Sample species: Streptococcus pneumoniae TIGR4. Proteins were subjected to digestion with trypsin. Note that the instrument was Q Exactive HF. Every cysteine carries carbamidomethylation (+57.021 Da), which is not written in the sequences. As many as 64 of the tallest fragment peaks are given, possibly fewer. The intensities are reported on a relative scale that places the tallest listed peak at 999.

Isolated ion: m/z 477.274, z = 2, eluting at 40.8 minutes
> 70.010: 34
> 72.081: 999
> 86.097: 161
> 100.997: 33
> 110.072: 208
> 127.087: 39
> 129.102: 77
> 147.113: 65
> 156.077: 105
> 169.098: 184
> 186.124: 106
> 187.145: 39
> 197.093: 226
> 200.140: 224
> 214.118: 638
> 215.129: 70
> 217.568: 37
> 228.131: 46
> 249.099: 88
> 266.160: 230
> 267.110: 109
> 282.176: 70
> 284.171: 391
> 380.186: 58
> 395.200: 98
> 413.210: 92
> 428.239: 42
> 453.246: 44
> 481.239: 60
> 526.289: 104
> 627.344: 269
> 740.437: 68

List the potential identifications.
VNITLEHK
Confidence in the match: near certain

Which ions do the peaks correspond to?
72.081  imm V
86.097  imm L/I
110.072  imm H
129.102  y1-H2O
147.113  y1
186.124  a2
197.093  b2-NH3
214.118  b2
249.099  internal-EH-H2O
266.160  y2-H2O
267.110  internal-EH
284.171  y2
395.200  y3-H2O
413.210  y3
481.239  internal-TLEH
526.289  y4
627.344  y5
740.437  y6

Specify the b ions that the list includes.
b2.

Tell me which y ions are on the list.
y1, y2, y3, y4, y5 and y6.

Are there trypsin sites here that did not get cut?
None present.